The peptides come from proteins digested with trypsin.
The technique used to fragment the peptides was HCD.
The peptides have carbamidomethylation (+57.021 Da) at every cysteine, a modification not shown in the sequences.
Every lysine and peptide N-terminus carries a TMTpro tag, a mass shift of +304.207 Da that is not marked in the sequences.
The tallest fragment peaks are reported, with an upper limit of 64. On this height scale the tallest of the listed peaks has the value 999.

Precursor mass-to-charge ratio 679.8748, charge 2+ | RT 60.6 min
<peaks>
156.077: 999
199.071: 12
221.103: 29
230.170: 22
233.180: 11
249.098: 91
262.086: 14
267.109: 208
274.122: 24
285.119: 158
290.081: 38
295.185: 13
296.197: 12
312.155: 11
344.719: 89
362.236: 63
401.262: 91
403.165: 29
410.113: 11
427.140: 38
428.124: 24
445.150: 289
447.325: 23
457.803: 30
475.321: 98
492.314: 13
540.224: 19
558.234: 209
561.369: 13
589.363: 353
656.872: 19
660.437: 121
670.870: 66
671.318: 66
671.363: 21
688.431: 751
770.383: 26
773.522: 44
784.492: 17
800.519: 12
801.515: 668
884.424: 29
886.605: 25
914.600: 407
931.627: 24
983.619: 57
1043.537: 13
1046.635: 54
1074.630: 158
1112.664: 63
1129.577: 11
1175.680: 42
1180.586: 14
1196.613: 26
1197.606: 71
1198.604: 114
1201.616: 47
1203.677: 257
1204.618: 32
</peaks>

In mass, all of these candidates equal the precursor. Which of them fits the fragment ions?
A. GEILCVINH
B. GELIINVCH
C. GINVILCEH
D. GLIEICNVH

Choose C, GINVILCEH.

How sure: confident
Peak identities: 156.077: y1 | 262.086: internal CE-28 | 267.109: y2-18 | 274.122: internal LC | 285.119: y2 | 290.081: internal CE | 362.236: b1 | 403.165: internal LCE | 427.140: y3-18 | 445.150: y3 | 447.325: a2 | 475.321: b2 | 540.224: y4-18 | 558.234: y4 | 561.369: a3 | 589.363: b3 | 660.437: a4 | 670.870: prec-18^2+ | 671.318: y5 | 671.363: prec-17^2+ | 688.431: b4 | 770.383: y6 | 773.522: a5 | 784.492: b5-17 | 801.515: b5 | 884.424: y7 | 886.605: a6 | 914.600: b6 | 1046.635: a7 | 1074.630: b7 | 1175.680: a8 | 1203.677: b8